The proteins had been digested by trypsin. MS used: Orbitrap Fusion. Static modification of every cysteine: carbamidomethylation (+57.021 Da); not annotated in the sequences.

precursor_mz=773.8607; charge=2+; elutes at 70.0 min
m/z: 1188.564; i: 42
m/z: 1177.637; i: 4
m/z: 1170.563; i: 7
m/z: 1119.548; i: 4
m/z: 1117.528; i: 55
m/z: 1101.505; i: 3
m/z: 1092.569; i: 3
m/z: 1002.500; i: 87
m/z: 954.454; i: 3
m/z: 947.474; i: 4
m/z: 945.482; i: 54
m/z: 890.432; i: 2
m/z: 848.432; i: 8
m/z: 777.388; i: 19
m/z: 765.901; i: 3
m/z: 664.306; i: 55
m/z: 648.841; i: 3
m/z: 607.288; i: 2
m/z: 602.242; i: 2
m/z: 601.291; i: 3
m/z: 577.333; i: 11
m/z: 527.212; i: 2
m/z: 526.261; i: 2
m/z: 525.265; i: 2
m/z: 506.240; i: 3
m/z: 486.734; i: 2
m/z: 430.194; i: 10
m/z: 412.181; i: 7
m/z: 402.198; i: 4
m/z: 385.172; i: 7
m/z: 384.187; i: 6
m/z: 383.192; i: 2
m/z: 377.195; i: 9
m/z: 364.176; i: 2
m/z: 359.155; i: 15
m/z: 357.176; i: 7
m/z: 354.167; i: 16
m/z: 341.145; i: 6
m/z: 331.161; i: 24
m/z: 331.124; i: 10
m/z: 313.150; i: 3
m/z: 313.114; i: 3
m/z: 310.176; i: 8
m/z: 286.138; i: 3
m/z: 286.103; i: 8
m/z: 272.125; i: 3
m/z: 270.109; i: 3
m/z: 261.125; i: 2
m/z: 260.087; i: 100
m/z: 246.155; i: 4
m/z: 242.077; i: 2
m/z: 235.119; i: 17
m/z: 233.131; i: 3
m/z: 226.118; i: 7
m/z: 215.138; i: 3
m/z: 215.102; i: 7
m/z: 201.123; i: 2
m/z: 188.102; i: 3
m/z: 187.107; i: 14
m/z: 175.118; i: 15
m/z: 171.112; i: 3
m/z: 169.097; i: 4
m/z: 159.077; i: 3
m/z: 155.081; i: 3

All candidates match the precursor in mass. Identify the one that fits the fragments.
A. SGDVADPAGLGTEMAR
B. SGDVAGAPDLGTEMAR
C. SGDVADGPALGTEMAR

SGDVADGPALGTEMAR, option C. b and y ions matched in the spectrum: 13 for A, 12 for B and 16 for C.

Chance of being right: 0.99
Matched peaks: {"y1": 175.118, "y2": 246.155, "y3": 377.195, "y4": 506.240, "y5": 607.288, "y6": 664.306, "y7": 777.388, "y8": 848.432, "y9": 945.482, "y10": 1002.500, "y11": 1117.528, "y12": 1188.564, "b3": 260.087, "b4": 359.155, "b5": 430.194, "b7": 602.242, "y12-H2O": 1170.563, "b3-H2O": 242.077, "b4-H2O": 341.145, "b5-H2O": 412.181, "b6-H2O": 527.212, "a4": 331.161, "a5": 402.198, "int. GP": 155.081, "int. GT": 159.077, "int. PA": 169.097, "int. VA": 171.112, "int. DV-CO": 187.107, "int. DV": 215.102, "int. GPA": 226.118, "int. DGP": 270.109, "int. GDV": 272.125, "int. DVA": 286.138}